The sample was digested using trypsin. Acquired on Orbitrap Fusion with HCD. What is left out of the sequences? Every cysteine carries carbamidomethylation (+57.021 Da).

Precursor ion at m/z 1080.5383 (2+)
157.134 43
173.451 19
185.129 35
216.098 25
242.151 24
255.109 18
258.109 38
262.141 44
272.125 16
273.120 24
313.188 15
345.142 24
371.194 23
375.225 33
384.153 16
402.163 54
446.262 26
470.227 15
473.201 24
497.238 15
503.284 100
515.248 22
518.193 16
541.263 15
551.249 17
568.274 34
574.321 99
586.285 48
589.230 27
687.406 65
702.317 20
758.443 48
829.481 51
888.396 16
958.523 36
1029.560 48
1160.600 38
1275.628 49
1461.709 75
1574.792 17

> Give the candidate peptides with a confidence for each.
AIGSQEIWDMAEAALAGALDK - 99%

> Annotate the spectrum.
262.141 is y2; 375.225 is y3; 446.262 is y4; 503.284 is y5; 574.321 is y6; 687.406 is y7; 758.443 is y8; 829.481 is y9; 958.523 is y10; 1029.560 is y11; 1160.600 is y12; 1275.628 is y13; 1461.709 is y14; 1574.792 is y15; 185.129 is b2; 242.151 is b3; 586.285 is b6; 568.274 is b6-H2O; 157.134 is a2; 216.098 is internal SQ; 255.109 is internal GSQ-H2O; 258.109 is internal QE; 272.125 is internal AEA; 273.120 is internal GSQ; 313.188 is internal ALAG; 345.142 is internal SQE; 371.194 is internal QEI; 402.163 is internal GSQE

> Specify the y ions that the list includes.
y2, y3, y4, y5, y6, y7, y8, y9, y10, y11, y12, y13, y14 and y15.

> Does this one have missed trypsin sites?
None were missed.

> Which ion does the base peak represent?
The ion observed at m/z 503.284 is y5. It represents the last 5 residues (GALDK), charge 1+.